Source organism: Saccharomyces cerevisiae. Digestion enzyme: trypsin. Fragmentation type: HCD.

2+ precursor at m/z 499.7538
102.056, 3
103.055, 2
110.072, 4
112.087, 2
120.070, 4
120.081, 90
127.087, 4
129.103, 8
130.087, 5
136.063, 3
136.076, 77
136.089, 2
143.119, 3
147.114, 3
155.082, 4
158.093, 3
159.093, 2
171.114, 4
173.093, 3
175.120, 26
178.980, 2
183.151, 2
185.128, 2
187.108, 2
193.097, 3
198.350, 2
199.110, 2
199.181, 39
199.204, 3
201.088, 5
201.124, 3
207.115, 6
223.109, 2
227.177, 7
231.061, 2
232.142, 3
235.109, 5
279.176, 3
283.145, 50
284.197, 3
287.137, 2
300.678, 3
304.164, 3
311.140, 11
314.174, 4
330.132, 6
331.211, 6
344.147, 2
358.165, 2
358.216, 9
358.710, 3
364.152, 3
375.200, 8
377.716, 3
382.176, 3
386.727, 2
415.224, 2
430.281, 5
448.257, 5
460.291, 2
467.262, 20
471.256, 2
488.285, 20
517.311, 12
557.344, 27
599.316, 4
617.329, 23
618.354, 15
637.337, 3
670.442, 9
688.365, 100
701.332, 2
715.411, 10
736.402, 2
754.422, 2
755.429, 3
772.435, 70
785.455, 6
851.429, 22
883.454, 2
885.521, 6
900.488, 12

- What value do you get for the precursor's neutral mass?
  Neutral mass: 997.493 Da; formula: (m/z − 1.00728) × 2.

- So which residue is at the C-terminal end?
  R = arginine.

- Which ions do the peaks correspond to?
  175.12 [y1 +R], 304.16 [y2 +E], 375.20 [y3 +A], 488.29 [y4 +L], 617.33 [y5 +E], 688.37 [y6 +A], 851.43 [y7 +Y], 311.14 [b2 +FY], 382.18 [b3 +A], 158.09 [y1-NH3], 287.14 [y2-NH3], 471.26 [y4-NH3], 599.32 [y5-H2O], 283.15 [a2], 173.09 [int. AE-CO], 185.13 [int. LA], 201.09 [int. AE], 207.12 [int. YA-CO], 235.11 [int. YA], 314.17 [int. AEL], 364.15 [int. YAE], 102.06 [immonium E], 112.09 [immonium R-NH3], 120.08 [immonium F], 136.08 [immonium Y]

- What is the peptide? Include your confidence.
  FYAELAER (confident)

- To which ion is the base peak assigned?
  m/z 688.365 is labelled y6, which refers to the last 6 residues (AELAER), charge 1+.

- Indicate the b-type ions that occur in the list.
  b2 and b3.